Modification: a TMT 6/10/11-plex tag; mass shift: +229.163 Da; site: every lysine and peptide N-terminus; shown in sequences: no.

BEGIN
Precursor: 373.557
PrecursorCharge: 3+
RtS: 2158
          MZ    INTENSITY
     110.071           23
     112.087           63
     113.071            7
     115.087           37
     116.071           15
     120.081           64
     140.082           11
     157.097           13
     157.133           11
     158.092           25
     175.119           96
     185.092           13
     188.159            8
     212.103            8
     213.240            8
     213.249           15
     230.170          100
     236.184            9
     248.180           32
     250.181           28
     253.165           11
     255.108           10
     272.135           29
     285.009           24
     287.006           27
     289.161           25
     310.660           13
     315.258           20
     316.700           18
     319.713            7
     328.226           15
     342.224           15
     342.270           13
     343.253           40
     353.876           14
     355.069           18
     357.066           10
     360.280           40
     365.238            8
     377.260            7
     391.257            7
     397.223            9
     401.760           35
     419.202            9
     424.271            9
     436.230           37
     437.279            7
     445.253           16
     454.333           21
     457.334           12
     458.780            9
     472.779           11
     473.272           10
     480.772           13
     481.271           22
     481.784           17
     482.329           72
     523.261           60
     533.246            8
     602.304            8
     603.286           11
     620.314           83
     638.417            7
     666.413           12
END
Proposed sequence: LRPSFNR (99%)
Mods: only the fixed ones | Formula: C47[13C]4H84N15[15N]O12 | Calculated mass: 1117.6559 Da | Intensity explained: 58% | From protein: Myozenin 3 (MYOZ3, F7CA91) | Position in protein: 254-260 | Species: Equus caballus | Precursor neutral mass: 1117.649 Da
Explained peaks: 175.119 [y1]; 289.161 [y2]; 436.230 [y3]; 523.261 [y4]; 620.314 [y5]; 310.660 [y5^2+]; 343.253 [b1]; 250.181 [b2^2+]; 342.224 [b4^2+]; 472.779 [b6^2+]; 158.092 [y1-NH3]; 272.135 [y2-NH3]; 419.202 [y3-NH3]; 602.304 [y5-H2O]; 603.286 [y5-NH3]; 482.329 [b2-NH3]; 666.413 [b4-NH3]; 315.258 [a1]; 157.097 [int PS-CO]; 185.092 [int PS]; 112.087 [Imm-R-NH3]; 120.081 [Imm-F]; 230.170 [whole tag]

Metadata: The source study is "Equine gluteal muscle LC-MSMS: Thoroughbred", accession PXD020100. In terms of species, the sample is from Equus caballus. The sample: strain: Thoroughbred; material: gluteus medius muscle; mixed groups: 5 RER-susceptible and 5 control horses in one TMT11 multiplex. The protease used was trypsin. MS instrument: Q Exactive HF.